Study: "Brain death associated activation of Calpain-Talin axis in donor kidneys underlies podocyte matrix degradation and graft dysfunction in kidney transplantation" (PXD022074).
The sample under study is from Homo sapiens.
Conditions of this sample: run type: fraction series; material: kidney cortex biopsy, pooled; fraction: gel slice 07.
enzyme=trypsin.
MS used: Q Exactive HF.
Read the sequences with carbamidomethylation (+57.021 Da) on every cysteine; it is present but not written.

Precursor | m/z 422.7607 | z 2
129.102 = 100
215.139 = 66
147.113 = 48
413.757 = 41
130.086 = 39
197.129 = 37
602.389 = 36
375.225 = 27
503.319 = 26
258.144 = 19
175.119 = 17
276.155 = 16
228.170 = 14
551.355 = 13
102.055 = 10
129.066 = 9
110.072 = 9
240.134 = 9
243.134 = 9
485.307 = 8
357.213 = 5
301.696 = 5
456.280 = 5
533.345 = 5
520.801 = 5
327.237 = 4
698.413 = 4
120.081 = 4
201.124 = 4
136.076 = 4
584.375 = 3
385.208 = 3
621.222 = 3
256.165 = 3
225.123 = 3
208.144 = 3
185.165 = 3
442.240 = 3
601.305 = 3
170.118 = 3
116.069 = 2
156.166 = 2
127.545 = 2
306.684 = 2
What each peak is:
147.11  y(1)
276.16  y(2)
375.23  y(3)
503.32  y(4)
602.39  y(5)
301.70  y(5)++
243.13  b(2)
698.41  b(6)
129.10  y(1)-H2O
130.09  y(1)-NH3
258.14  y(2)-H2O
357.21  y(3)-H2O
485.31  y(4)-H2O
584.38  y(5)-H2O
225.12  b(2)-H2O
551.36  b(5)-H2O
102.06  a(1)
215.14  a(2)
413.76  p-H2O++
228.17  VK internal
327.24  VKV internal
456.28  VKVE internal
Best hit: EIVKVEK
Conf.: probable, 95%
Also possible: none close
Modified residues: none; Chemical formula: C38H69N9O12; Theoretical neutral mass: 843.5066 Da; Explained intensity: 79%; Protein: von Willebrand factor A domain-containing protein 8 (VWA8, A3KMH1); Protein positions: 375-381; Protein's organism: Homo sapiens; Measured neutral mass: 843.507 Da; Stretches of unproven order: E1-I2